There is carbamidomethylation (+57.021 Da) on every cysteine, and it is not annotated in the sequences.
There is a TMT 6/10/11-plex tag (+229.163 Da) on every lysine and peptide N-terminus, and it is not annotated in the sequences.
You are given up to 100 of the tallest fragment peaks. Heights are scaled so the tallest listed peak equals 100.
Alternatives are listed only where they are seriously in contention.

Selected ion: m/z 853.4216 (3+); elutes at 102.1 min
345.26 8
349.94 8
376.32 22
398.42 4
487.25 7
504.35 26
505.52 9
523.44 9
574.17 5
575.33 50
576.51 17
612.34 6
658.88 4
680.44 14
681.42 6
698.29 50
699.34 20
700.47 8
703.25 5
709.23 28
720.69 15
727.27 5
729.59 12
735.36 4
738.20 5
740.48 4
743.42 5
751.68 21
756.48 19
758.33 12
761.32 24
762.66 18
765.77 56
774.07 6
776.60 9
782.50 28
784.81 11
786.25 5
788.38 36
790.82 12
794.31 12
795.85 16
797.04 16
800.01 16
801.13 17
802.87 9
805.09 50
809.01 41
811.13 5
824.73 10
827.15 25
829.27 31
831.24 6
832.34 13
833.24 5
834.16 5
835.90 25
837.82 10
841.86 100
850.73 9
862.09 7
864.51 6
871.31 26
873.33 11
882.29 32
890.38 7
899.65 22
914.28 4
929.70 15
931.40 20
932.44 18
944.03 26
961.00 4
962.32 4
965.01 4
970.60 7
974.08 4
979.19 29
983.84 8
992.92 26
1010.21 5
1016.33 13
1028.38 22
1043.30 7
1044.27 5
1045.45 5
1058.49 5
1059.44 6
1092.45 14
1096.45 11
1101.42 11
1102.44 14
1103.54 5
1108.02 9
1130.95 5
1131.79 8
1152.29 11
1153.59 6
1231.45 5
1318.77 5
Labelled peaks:
b12-H3PO4^2 765.77
y3 575.33
b4-H3PO4 698.29
y14^2 or b6-H3PO4 882.29
b16-H3PO4^2 979.19
b13^2 871.31
y2 504.35
b15^2 992.92
y4 761.32
y1 376.32
b16^2 1028.38
b14^2 899.65
y6 931.40
b4-H3PO4 iso1 699.34
y3 iso1 576.51
b10-H3PO4^2 680.44
b17^2 1092.45
b10^2 729.59
y2 iso1 505.52
b14-H3PO4^2 850.73
y17^2 1108.02
b4-H3PO4^2 349.94
b1 345.26
y2-NH3 487.25
b17-H3PO4^2 1043.30
y17-H3PO4^2 1058.49
y4-H2O 743.42
b6-H2O 962.32
b5-H3PO4^2 398.42
Best match: DRQS(ph)PSTCSEGLLGWAQK
Confidence: doubtful, 35%
Close rivals: DRQSPSTCS(ph)EGLLGWAQK - doubtful, 25%; DRQSPS(ph)TCSEGLLGWAQK - doubtful, 25%; DRQSPST(ph)CSEGLLGWAQK - doubtful, 15%
The doubt is over which residue is modified.
Protein match: 182 kDa tankyrase-1-binding protein (Tnks1bp1, P58871)
Location: 710-727

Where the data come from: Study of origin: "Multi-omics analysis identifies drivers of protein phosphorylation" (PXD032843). Biological source: Mus musculus. Proteolysis was carried out with trypsin. Dissociation method: CID. MS2 resolution: low (0.5 m/z tolerance).